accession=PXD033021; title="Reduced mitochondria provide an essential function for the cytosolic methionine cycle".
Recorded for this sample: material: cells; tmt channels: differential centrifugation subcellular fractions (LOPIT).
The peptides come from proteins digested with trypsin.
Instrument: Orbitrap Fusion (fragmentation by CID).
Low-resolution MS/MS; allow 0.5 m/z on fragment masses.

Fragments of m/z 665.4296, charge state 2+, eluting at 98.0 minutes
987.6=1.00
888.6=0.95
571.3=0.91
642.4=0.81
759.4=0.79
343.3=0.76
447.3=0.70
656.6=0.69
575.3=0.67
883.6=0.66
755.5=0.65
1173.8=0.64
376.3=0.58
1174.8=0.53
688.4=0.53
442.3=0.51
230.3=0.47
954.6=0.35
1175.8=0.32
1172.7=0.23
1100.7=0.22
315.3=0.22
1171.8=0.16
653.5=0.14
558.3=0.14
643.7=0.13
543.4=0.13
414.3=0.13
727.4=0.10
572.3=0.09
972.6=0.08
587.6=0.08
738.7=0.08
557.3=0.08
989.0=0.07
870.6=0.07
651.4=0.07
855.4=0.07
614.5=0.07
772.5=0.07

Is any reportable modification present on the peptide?
Yes, it has a TMT 6/10/11-plex tag on the N-terminus and a TMT 6/10/11-plex tag on K8.

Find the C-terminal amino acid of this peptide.
It is lysine (K).

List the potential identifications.
- [TMT6plex]-LVEALQAK[TMT6plex] (firm)

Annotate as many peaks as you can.
- y1, 376.3
- y2, 447.3
- y3, 575.3
- y4, 688.4
- y5, 759.4
- y6, 888.6
- y7, 987.6
- b1, 343.3
- b2, 442.3
- b3, 571.3
- b4, 642.4
- b5, 755.5
- b6, 883.6
- b7, 954.6
- y3-H2O, 557.3
- y3-NH3, 558.3
- y6-H2O, 870.6
- a1, 315.3
- a2, 414.3
- a3, 543.4
- a4, 614.5
- precursor-H2O(2+), 656.6
- b3 13C, 572.3

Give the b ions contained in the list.
b1, b2, b3, b4, b5, b6 and b7.

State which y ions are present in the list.
y1, y2, y3, y4, y5, y6 and y7.